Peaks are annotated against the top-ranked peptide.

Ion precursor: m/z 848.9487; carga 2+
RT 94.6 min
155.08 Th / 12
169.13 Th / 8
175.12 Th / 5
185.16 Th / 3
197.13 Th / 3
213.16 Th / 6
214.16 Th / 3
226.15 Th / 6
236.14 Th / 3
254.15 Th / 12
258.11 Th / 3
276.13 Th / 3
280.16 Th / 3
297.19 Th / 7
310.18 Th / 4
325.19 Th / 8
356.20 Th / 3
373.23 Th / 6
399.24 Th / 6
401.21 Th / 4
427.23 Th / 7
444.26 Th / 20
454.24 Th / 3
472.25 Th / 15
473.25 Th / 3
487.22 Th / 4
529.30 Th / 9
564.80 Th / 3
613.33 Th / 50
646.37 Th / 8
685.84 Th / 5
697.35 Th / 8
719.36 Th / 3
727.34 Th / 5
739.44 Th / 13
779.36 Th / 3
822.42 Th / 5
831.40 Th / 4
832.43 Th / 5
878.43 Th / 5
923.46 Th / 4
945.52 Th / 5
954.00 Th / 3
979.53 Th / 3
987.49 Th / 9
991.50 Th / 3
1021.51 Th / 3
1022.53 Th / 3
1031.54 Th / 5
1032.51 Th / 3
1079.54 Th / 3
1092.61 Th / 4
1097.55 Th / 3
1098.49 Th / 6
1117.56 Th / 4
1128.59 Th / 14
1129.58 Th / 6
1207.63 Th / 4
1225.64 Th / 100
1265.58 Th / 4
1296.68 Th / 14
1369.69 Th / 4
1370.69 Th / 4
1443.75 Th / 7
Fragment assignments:
mz,ion
529.30,y5
739.44,y7
1031.54,y9
1128.59,y10
564.80,y10(2+)
1225.64,y11
613.33,y11(2+)
1296.68,y12
1443.75,y13
155.08,b2
254.15,b3
401.21,b4
472.25,b5
1207.63,y11-18
236.14,b3-18
454.24,b5-18
226.15,a3
444.26,a5
169.13,int(PV-28)
197.13,int(PV)
487.22,int(PPYE)
697.35,int(PPYEPL)
Candidates:
1) GPVFAPPYEPLPEGVK 0.99
PTMs: none
Formula: C82H121N17O22
Monoisotopic mass: 1695.8872 Da
Share of listed intensity explained: 63%
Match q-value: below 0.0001
Order taken from the database: G1-P2, Y8-E9, P10-L11, P12-K16

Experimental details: Biological source: Cricetulus griseus. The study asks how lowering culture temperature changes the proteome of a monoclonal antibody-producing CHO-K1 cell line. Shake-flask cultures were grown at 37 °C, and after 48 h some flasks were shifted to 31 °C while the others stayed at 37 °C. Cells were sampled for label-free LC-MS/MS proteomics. Conditions of this sample: strain: CHO-K1 (monoclonal antibody producing); material: cells; medium: SFM-II; treatment: temperature shift to 31 °C. Digestion was done with trypsin. Fragment spectra were generated by HCD and measured on Orbitrap Eclipse.